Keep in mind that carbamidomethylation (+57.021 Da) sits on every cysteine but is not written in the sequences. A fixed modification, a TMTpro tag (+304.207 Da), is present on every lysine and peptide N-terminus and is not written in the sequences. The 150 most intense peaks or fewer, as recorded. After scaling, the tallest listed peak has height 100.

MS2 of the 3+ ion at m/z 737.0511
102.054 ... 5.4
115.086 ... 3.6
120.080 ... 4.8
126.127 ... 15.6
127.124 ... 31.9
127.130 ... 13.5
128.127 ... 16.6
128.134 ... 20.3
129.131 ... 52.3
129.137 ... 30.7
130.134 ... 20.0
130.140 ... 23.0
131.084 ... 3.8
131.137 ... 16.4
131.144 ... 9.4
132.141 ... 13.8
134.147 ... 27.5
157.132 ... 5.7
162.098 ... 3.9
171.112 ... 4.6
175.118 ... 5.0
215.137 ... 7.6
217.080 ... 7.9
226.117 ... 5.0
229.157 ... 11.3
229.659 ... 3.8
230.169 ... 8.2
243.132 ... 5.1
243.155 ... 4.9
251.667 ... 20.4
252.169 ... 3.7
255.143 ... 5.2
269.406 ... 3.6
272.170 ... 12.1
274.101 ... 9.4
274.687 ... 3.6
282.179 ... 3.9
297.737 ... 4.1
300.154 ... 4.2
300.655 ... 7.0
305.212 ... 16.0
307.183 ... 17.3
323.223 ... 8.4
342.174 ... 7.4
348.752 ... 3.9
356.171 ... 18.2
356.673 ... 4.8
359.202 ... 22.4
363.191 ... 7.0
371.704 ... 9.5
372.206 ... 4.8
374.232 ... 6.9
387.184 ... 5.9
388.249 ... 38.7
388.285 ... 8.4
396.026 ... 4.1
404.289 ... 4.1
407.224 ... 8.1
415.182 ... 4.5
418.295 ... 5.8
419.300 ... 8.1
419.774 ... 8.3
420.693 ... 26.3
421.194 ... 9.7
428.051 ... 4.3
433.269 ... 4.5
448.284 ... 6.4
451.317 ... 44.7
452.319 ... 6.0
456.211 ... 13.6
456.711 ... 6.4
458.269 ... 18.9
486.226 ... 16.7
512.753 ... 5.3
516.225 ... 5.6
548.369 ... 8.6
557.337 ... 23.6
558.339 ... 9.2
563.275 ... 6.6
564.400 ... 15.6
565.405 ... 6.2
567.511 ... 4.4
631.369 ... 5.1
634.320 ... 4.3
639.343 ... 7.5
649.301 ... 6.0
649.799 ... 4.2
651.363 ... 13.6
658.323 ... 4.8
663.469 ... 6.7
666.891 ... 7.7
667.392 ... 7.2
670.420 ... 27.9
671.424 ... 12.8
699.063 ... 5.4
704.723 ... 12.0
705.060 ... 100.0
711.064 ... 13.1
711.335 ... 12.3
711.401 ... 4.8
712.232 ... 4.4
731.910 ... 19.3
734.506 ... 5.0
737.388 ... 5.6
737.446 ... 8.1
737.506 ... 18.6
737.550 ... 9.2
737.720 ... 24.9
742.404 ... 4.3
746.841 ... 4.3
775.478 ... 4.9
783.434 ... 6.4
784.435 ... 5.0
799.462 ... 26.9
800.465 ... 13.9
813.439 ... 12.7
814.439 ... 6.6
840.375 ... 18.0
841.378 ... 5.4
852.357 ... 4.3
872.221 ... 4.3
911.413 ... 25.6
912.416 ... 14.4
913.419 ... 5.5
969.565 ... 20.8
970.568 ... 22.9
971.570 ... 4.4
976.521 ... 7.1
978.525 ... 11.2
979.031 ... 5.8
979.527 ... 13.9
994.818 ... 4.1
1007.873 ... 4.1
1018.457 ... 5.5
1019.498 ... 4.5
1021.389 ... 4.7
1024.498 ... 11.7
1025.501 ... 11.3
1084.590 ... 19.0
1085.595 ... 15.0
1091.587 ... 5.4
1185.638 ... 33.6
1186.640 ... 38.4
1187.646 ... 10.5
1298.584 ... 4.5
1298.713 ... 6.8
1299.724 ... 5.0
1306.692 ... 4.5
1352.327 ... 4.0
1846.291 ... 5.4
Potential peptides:
1. T[Phospho]PQEAITDGLEIVVSPR - 0.99
Monoisotopic mass: 2208.1364 Da; Matched intensity: 49%; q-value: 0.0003
Peak identities: Imm-E (102.054); tag reporter (126.127); tag reporter (127.124); tag reporter (127.130); tag reporter (128.127); tag reporter (128.134); tag reporter (129.131); tag reporter (129.137); tag reporter (130.134); tag reporter (130.140); tag reporter (131.137); tag reporter (131.144); tag reporter (132.141); tag reporter (134.147); y1 (175.118); y2-NH3 (255.143); y2 (272.170); int. TDG (274.101); int. GLE (300.154); whole tag (305.212); y3-NH3 (342.174); y3 (359.202); int. ITDG (387.184); int. DGLE (415.182); y4 (458.269); b1 (486.226); y5 (557.337); y5 iso1 (558.339); y6 (670.420); y6 iso1 (671.424); b3 (711.335); b4-H3PO4 (742.404); y7 (799.462); y7 iso1 (800.465); b5-H3PO4 (813.439); b5-H3PO4 iso1 (814.439); b4 (840.375); b4 iso1 (841.378); b5 (911.413); b5 iso1 (912.416); b5 iso2 (913.419); y9 (969.565); y9 iso1 (970.568); y9 iso2 (971.570); b6 (1024.498); b6 iso1 (1025.501); y10 (1084.590); y10 iso1 (1085.595); y11 (1185.638); y11 iso1 (1186.640); y11 iso2 (1187.646); y12 (1298.713); y12 iso1 (1299.724)

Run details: Sample conditions: fraction: 6. Protease for the digest: trypsin. Tandem mass spectra were obtained by HCD.